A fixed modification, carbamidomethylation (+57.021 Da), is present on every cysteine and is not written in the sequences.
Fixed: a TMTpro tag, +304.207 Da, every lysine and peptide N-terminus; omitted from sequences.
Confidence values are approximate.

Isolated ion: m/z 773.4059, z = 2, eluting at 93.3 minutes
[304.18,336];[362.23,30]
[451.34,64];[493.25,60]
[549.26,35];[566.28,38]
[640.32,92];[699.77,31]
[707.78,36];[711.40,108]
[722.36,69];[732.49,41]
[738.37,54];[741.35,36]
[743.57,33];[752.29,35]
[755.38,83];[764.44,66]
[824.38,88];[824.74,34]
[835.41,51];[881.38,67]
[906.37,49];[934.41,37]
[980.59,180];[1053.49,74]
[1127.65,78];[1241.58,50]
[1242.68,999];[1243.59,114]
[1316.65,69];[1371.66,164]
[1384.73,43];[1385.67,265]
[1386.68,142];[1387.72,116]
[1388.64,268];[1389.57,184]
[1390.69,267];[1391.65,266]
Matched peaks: 304.18 is y2; 362.23 is b1; 493.25 is b2; 549.26 is y4-NH3; 566.28 is y4; 640.32 is b3; 711.40 is b4; 722.36 is y6; 764.44 is parent-H2O++; 824.38 is b5; 835.41 is y7; 881.38 is b6; 906.37 is y8; 980.59 is b7; 1053.49 is y9; 1127.65 is b8; 1242.68 is b9; 1243.59 is b9 iso1; 1371.66 is b10
Candidate peptides: {"GMFALGVFDER": "99%"}
Modified residues: only the fixed ones
Precursor error: -0.6 ppm
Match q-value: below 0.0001
Protein: asparagine synthase (glutamine-hydrolyzing) (KY5_0162c, A0A291Q0G2)
Taxon: Streptomyces formicae
Measured neutral mass: 1544.797 Da

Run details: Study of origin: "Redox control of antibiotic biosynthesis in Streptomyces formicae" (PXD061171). Species: Streptomyces formicae. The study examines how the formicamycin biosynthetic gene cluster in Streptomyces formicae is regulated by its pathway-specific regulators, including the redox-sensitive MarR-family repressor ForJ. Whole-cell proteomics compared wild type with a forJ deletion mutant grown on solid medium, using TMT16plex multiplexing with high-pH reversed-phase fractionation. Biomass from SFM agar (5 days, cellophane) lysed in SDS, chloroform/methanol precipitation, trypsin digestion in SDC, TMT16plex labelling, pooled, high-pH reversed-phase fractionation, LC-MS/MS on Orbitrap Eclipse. Conditions of this sample: material: whole-cell biomass; medium: SFM agar; time: 5 days growth. For digestion, trypsin was used. Instrument: Orbitrap Eclipse, CID. Expect fragment mass errors of up to 0.5 m/z.